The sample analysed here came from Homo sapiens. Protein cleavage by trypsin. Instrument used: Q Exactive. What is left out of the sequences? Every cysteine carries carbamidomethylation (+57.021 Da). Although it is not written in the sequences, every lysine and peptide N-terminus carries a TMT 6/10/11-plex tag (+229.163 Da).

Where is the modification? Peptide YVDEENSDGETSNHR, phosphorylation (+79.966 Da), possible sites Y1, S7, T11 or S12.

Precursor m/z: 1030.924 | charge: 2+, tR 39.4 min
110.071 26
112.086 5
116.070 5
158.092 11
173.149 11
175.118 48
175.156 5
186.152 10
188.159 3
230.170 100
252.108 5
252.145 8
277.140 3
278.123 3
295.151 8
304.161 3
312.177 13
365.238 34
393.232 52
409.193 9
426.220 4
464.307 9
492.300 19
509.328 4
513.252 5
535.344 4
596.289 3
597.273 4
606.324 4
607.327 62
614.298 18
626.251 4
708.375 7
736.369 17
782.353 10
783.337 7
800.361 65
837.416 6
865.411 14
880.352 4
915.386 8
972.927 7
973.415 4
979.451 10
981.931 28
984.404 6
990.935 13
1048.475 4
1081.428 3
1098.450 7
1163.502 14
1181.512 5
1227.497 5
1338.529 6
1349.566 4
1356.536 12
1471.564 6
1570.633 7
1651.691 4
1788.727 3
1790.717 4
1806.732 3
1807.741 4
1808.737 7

The modification is located at S7, i.e. YVDEENS[Phospho]DGETSNHR. Placement on S7 fits y5 at 614.298, y7 at 800.361 and y8 at 915.386; placement on T11 does not. The assignment to S7 agrees with y5 at 614.298, y7 at 800.361 and y8 at 915.386, while the assignment to S12 does not. The modification must be on S7, not on Y1, to fit b1 at 393.232, b2 at 492.300 and b3 at 607.327.

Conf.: secure, 99%
Assigned peaks:
175.118  y1
312.177  y2
426.220  y3
513.252  y4
614.298  y5
800.361  y7
915.386  y8
393.232  b1
492.300  b2
607.327  b3
736.369  b4
865.411  b5
979.451  b6
158.092  y1-NH3
295.151  y2-NH3
409.193  y3-NH3
596.289  y5-H2O
597.273  y5-NH3
782.353  y7-H2O
783.337  y7-NH3
984.404  y9-H3PO4
1098.450  y10-H3PO4
1227.497  y11-H3PO4
1356.536  y12-H3PO4
1471.564  y13-H3PO4
1570.633  y14-H3PO4
1048.475  b7-H3PO4
1163.502  b8-H3PO4
1349.566  b10-H3PO4
1651.691  b13-H3PO4
365.238  a1
464.307  a2
708.375  a4
837.416  a5
981.931  prec-H3PO4++
252.108  int(NH)
110.071  immonium H
112.086  immonium R-NH3
230.170  tag ion